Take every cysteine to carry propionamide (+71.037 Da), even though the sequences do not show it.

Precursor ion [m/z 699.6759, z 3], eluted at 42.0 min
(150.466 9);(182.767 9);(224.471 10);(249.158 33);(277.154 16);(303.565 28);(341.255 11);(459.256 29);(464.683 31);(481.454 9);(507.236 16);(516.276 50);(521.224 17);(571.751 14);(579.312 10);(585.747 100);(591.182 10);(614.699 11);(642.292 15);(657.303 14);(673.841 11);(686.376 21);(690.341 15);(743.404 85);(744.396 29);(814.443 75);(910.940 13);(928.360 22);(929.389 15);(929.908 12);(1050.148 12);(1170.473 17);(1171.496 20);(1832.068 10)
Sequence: YIM(+15.99)DHHDIEIAGGLGPSAGK
Match probability: 0.90
Alternative assignments: none in contention
Modifications: oxidation on M3
Mass error: +2.9 ppm
Matched intensity: 66%
Backbone bonds with an ion: 9 of 19
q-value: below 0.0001
Source protein: Alanine--glyoxylate aminotransferase (AGXT, A7MBF1)
Position in protein: 360-379
Stretches of unproven order: Y1-I2, M3-D7, G13-L14, P16-K20
Annotated peaks: a(2) (249.158); b(2) (277.154); y(5) (459.256); b(7)++ (464.683); y(6) (516.276); b(8)++ (521.224); b(9)++ (585.747); b(10)++ (642.292); y(8) (686.376); y(9) (743.404); y(10) (814.443); y(18)++ (910.940); b(7) (928.360); b(9) (1170.473)

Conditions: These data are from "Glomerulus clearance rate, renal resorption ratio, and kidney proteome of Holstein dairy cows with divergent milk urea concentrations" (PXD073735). The sample was taken from Bos taurus. Conditions of this sample: strain: German Holstein; material: kidney cortex and medulla; medium: total mixed ration, 15% crude protein. Proteins were subjected to digestion with trypsin. The mass spectrometer used for acquisition was Q Exactive HF.